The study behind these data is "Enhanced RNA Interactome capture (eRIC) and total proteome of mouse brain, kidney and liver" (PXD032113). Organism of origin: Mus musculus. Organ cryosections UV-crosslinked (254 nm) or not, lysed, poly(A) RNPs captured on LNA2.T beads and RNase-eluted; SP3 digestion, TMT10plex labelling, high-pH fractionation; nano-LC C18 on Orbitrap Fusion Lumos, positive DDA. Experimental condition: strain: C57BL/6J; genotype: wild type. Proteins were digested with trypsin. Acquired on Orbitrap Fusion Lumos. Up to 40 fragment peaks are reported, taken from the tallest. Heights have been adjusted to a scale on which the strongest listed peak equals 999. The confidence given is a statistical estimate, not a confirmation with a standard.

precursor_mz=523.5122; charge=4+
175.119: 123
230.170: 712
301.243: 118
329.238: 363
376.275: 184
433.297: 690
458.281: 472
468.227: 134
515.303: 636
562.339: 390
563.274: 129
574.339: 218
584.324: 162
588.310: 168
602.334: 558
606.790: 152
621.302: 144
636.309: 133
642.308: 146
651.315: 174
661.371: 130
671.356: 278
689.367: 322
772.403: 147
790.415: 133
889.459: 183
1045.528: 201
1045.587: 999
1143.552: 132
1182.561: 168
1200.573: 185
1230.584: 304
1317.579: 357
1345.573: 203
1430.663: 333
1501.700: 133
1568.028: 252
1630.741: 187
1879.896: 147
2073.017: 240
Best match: no peptide assigned
Neutral mass: 2090.020 Da